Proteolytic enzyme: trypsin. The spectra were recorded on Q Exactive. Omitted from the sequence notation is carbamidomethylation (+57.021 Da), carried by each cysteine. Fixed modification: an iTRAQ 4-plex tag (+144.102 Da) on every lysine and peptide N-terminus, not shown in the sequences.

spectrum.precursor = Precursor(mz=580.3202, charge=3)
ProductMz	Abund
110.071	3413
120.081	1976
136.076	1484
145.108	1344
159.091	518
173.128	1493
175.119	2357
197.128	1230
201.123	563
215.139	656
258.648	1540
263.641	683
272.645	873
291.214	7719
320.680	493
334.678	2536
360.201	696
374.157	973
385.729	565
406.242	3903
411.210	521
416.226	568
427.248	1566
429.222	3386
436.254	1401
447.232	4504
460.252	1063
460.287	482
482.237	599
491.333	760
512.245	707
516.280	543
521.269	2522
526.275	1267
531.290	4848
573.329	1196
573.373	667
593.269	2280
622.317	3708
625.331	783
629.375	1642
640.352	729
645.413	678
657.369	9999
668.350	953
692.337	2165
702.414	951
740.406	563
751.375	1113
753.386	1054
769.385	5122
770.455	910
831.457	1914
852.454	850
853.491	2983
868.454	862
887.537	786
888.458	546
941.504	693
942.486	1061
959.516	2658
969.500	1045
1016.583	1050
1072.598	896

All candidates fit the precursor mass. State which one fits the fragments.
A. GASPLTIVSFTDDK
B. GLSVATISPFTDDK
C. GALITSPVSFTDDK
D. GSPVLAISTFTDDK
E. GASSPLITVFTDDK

E.

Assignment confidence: very strong
Assignments:
imm F 120.081
whole tag 145.108
TV-CO internal 173.128
IT-H2O internal 197.128
TV internal 201.123
IT internal 215.139
y1 291.214
b3 360.201
y2 406.242
b4-H2O 429.222
b4 447.232
y3 521.269
b5-H2O 526.275
y4 622.317
a6 629.375
b6 657.369
y5-H2O 751.375
y5 769.385
b7 770.455
b8-H2O 853.491
y6 868.454
y7 969.500